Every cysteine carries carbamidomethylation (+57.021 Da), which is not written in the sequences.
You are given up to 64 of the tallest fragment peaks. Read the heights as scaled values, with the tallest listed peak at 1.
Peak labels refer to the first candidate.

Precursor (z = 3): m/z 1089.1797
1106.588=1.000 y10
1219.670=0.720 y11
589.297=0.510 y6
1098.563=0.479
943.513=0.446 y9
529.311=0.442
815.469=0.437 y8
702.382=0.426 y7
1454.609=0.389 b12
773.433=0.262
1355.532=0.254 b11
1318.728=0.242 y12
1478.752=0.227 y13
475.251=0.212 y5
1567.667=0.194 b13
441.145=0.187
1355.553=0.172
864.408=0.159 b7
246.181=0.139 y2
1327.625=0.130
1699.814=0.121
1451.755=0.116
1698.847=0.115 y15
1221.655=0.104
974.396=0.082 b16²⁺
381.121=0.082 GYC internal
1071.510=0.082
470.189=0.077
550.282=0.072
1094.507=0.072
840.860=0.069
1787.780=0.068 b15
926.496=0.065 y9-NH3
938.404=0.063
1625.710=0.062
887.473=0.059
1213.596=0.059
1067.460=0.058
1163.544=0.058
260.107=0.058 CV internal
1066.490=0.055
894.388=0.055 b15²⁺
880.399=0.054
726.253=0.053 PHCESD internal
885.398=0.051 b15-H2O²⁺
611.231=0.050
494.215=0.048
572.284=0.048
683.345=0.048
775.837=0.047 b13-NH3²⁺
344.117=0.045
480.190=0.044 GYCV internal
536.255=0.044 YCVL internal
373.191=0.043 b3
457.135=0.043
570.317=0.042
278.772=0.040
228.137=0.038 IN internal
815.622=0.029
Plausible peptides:
1) VSWQEPHCESDVLGYCVLYQLINGGDVK | almost certain, 99%
Chemical formula: C144H217N37O46S2
Share of listed intensity explained: 66%
Cleavages seen: 15 of 27
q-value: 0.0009
Protein: Integrin beta-4 isoform X1 (itgb4, A0AC58G6C8)
Organism: Danio rerio

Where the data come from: In terms of species, the sample is from Danio rerio. The sample: material: regenerating mandible tissue. Protein digestion was performed with trypsin. The mass spectrometer used for acquisition was Q Exactive HF. Processing: isotope clusters collapsed and converted to charge 1; other peaks left as measured.